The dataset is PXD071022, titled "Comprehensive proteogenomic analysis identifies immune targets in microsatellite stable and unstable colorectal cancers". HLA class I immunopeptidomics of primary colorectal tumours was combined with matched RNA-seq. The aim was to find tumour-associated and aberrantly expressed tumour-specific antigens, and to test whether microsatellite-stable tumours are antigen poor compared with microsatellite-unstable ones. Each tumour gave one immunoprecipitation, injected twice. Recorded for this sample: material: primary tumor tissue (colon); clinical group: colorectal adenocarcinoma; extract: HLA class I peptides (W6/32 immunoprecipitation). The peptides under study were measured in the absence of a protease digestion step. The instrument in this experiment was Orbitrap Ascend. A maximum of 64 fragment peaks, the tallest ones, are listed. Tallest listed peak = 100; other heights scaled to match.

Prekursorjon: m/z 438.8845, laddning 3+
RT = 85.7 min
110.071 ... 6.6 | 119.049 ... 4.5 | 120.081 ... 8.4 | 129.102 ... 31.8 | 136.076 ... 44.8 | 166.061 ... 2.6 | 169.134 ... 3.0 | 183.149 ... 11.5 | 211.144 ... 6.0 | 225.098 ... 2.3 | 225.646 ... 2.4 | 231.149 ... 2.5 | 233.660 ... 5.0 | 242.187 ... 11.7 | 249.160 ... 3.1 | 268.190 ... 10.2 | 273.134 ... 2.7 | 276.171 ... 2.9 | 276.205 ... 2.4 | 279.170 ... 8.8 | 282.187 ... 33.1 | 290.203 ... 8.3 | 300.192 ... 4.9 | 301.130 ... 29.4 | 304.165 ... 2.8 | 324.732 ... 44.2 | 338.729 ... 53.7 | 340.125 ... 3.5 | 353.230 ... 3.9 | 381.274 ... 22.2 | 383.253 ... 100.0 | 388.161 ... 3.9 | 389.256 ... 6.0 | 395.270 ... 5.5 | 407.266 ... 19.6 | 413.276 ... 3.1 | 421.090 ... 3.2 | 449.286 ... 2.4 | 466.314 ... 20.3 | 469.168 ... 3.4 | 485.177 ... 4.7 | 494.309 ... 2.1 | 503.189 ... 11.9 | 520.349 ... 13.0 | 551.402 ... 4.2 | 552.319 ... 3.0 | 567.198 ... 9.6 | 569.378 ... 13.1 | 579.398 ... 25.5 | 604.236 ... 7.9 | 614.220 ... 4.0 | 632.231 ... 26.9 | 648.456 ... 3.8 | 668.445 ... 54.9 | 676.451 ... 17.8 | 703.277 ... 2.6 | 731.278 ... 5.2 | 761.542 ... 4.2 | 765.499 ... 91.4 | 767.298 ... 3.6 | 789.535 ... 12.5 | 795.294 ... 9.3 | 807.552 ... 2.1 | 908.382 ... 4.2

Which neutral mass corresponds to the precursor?
1313.632 Da, found by subtracting 1.00728 from the m/z and multiplying the difference by 3.

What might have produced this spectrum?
{"YHSDEYIKFL": "99%"}

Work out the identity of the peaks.
110.071,immonium H
120.081,immonium F
136.076,immonium Y
273.134,a2
279.170,y2
301.130,b2
340.125,HSD internal
388.161,b3
389.256,y3-H2O
407.266,y3
469.168,HSDE internal
485.177,b4-H2O
503.189,b4
520.349,y4
552.319,YIKF internal
604.236,a5
614.220,b5-H2O
632.231,b5
767.298,a6
795.294,b6
908.382,b7

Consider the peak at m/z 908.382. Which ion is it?
Identity of m/z 908.382: b7 - the first 7 residues (YHSDEYI), charge 1+.

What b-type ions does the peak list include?
b2, b3, b4, b5, b6 and b7.

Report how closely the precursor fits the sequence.
The theoretical m/z is 438.8837, which gives an error of +1.9 ppm.

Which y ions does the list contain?
y2, y3 and y4.